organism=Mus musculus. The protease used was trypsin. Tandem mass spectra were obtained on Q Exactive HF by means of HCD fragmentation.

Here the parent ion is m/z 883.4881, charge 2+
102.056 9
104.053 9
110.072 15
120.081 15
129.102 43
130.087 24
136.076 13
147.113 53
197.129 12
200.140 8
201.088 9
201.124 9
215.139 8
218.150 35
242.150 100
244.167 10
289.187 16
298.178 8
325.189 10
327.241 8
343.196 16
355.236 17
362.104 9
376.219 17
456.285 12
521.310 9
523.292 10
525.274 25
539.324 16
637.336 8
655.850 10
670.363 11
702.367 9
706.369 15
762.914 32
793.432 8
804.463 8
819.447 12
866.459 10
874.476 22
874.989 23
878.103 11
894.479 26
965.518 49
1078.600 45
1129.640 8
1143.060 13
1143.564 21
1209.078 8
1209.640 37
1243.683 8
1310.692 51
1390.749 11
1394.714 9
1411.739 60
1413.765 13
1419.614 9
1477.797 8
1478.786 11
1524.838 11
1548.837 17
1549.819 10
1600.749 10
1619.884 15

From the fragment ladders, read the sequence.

Neutral mass 1764.962 Da (precursor m/z 883.4881, 2+).

y series, read from the C-terminus, beginning at water plus a proton (19.018):
y1 147.113: +128.095 = K
y2 218.150: +71.037 = A
y3 289.187: +71.037 = A
y4 376.219: +87.032 = S
y5 523.292: +147.073 = F
y6 637.336: +114.044 = N
y7 793.432: +156.096 = R
y8 894.479: +101.047 = T
y9 965.518: +71.039 = A
y10 1078.600: +113.082 = L/I
y11 1209.640: +131.040 = M
y12 1310.692: +101.052 = T
y13 1411.739: +101.047 = T
y14 1524.838: +113.099 = L/I
How far from the last y ion to MH+? 241.13 = a gap, perhaps L/I + Q

Beginning at a proton (1.007), read the b ions from the N-terminus:
b 242.150: +241.143 = a gap, perhaps L/I + Q
b 355.236: +113.086 = L/I
b 456.285: +101.049 = T
b 1129.640: +673.355 = an unresolved gap
b 1243.683: +114.043 = N
b 1390.749: +147.066 = F
b 1477.797: +87.048 = S
b 1548.837: +71.040 = A
End of the b ladder to MH+ - H2O: 199.12 = a gap, perhaps A + K

Together the steps give (241.143 Da)LTTMLATRNFSAAK, with each open stretch written as its mass. Read L as L or I.

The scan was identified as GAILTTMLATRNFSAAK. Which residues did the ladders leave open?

GAI accounts for the 241.143 gap (calc. 241.143).
Whole peptide: calculated 1764.956 Da, measured 1764.962.

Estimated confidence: almost certain, 99%
Peak labels: 104.053 (imm M), 120.081 (imm F), 129.102 (y1-H2O), 130.087 (y1-NH3), 147.113 (y1), 197.129 (internal LT-H2O), 200.140 (y2-H2O), 201.124 (y2-NH3), 215.139 (internal LT), 218.150 (y2), 242.150 (b3), 289.187 (y3), 327.241 (a4), 355.236 (b4), 376.219 (y4), 456.285 (b5), 523.292 (y5), 539.324 (b6-H2O), 637.336 (y6), 655.850 (y12²⁺), 670.363 (b7-H2O), 706.369 (y13²⁺), 762.914 (y14²⁺), 793.432 (y7), 819.447 (y15²⁺), 874.476 (precursor-H2O²⁺), 894.479 (y8), 965.518 (y9), 1078.600 (y10), 1129.640 (b11), 1209.640 (y11), 1243.683 (b12), 1310.692 (y12), 1390.749 (b13), 1394.714 (y13-NH3), 1411.739 (y13), 1477.797 (b14), 1524.838 (y14), 1548.837 (b15)